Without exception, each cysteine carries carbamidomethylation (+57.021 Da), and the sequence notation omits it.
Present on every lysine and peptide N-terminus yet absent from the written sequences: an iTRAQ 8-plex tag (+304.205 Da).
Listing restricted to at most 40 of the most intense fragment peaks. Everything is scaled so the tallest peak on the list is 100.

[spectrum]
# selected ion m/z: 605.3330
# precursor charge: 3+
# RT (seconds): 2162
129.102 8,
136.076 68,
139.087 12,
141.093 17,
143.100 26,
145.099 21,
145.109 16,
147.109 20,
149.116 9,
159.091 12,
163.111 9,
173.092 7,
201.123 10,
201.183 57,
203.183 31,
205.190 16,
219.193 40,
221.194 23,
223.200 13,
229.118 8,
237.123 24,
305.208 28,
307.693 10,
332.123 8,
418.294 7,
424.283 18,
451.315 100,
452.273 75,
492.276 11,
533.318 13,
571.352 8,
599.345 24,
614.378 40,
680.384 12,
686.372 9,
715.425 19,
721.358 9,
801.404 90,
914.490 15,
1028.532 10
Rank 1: FFSDLNATYK (very strong)
Theoretical neutral mass: 1812.9872 Da
Share of listed intensity explained: 54%
Protein: 1,4-alpha-glucan branching enzyme GlgB (glgB, B0JGF9)
Protein positions: 628-637
Measured neutral mass: 1812.977 Da
Order taken from the database: none
Fragment ions: immonium Y 136.076, internal AT 173.092, internal DL-28 201.123, internal DL 229.118, y2^2+ 307.693, a1 424.283, y1 451.315, b1 452.273, a2 571.352, b2 599.345, y2 614.378, b3 686.372, y3 715.425, b4 801.404, b5 914.490, b6 1028.532

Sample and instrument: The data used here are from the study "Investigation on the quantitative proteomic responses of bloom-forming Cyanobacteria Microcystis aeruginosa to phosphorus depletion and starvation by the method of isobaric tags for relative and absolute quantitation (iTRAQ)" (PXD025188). Sample source (organism): Microcystis aeruginosa. Experimental condition: strain: FACHB-905; material: cells; medium: BG-11 with varied phosphorus; time: 7 days; mixed conditions: phosphorus 5.4 mg/L (2 replicates), 0.054 mg/L (3 replicates), 0 mg/L (3 replicates); fraction: SCX fraction 6. The digest was prepared with trypsin. Spectra from Q Exactive HF, fragmentation method HCD.